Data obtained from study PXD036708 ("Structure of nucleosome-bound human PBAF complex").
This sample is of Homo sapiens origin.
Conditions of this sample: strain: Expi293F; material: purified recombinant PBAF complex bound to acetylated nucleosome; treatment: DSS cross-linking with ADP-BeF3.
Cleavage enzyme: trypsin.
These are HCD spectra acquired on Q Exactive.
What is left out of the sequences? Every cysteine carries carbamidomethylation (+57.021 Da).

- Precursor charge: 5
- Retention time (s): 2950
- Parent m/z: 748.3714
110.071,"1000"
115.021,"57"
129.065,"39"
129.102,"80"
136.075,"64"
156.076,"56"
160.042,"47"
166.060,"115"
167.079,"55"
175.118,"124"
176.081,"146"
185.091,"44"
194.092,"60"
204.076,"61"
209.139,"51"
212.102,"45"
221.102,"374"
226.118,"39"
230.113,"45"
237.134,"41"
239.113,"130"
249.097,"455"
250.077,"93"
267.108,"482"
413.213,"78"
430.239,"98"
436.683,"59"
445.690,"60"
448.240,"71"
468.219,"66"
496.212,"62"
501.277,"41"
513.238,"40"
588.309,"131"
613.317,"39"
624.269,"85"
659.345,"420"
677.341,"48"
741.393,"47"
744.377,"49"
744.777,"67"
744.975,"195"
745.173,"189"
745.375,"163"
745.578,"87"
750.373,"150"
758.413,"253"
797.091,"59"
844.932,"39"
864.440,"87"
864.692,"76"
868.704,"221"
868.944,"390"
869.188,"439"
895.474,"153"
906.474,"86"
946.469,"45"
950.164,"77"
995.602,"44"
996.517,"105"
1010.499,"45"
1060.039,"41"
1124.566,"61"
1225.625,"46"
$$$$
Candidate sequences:
- EHPSSSHQMLSEIRPQAIEQVQTQTHVASAPASR 90%
Modified residues: none
Molecular formula: C156H253N51O54S
Calculated monoisotopic mass: 3736.8340 Da
Error: -3.6 ppm
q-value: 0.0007
Protein: AT-rich interactive domain-containing protein 2 (ARID2, Q68CP9)
Location: 469-502
Species: Homo sapiens
Residues whose order the peaks leave open: E1-H2, P3-Q8, L10-R14, P15-V21, T23-Q24, P31-S33
Fragment ions:
- 110.071: imm(H)
- 267.108: b2+
- 249.097: b2-H2O+
- 659.345: y7+
- 758.413: y8+
- 895.474: y9+
- 588.309: y6+
- 239.113: a2+
- 175.118: y1+
- 996.517: y10+
- 430.239: y4+
- 906.474: y25+++
- 624.269: int(PSSSHQ)
- 413.213: y4-NH3+
- 950.164: y26+++
- 448.240: y9++
- 468.219: int(TQTH)
- 496.212: int(PSSSH)
- 445.690: b8++
- 436.683: b8-H2O++
- 167.079: int(PS-H2O)
- 209.139: int(HV-CO)
- 677.341: y13++
- 741.393: y8-NH3+
- 1225.625: y12+
- 212.102: int(QT-H2O)
- 230.113: int(QT)
- 185.091: int(PS)
- 501.277: y5+
- 1060.039: y20++
- 237.134: int(HV)
- 226.118: int(PQ)
- 613.317: y12++